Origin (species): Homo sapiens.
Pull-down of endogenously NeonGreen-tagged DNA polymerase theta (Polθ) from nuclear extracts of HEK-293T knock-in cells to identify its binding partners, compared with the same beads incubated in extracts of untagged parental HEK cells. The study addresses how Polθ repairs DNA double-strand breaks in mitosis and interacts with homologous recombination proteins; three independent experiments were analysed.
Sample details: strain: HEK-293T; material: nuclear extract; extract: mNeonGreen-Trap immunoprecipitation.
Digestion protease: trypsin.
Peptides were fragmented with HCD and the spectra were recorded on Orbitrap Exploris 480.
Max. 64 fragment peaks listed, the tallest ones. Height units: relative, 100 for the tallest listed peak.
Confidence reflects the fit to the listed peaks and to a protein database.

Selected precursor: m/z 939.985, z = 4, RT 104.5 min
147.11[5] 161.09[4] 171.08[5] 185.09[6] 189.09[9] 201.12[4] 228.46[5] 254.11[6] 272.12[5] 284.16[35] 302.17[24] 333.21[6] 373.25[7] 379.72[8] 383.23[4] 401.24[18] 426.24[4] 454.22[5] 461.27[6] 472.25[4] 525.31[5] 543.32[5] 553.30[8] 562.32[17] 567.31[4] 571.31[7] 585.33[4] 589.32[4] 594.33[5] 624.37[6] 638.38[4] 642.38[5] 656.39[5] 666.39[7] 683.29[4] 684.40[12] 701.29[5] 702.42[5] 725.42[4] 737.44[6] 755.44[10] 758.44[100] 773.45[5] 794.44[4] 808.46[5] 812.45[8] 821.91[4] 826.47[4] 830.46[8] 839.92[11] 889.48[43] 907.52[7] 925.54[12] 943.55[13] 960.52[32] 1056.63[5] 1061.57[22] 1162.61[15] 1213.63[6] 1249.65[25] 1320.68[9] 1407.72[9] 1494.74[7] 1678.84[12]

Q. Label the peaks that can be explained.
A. 147.11 is y1 +K | 333.21 is y3 +SV | 461.27 is y4 +Q | 562.32 is y5 +T | 758.44 is y7 +PV | 379.72 is y7(2+) | 889.48 is y8 +M | 960.52 is y9 +A | 1061.57 is y10 +T | 1162.61 is y11 +T | 1249.65 is y12 +S | 1320.68 is y13 +A | 1407.72 is y14 +S | 1494.74 is y15 +S | 1678.84 is y17 +PS | 839.92 is y17(2+) | 189.09 is b2 +TS | 302.17 is b3 +L | 401.24 is b4 +V | 589.32 is b6 +ST | 830.46 is b9 +IAG | 943.55 is b10 +I | 1056.63 is b11 +L | 472.25 is y9-17(2+) | 171.08 is b2-18 | 284.16 is b3-18 | 383.23 is b4-18 | 571.31 is b6-18 | 684.40 is b7-18 | 812.45 is b9-18 | 925.54 is b10-18 | 161.09 is a2 | 185.09 is PS internal | 201.12 is SL internal | 254.11 is PSS-18 internal | 272.12 is PSS internal | 426.24 is PVTQ internal

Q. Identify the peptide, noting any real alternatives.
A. TSLVSTIAGILSTVTTSSSGTNPSSSASTTAMPVTQSVK (99%)

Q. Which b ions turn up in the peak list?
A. b2, b3, b4, b6, b9, b10 and b11.

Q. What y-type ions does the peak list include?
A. y1, y3, y4, y5, y7, y8, y9, y10, y11, y12, y13, y14, y15 and y17.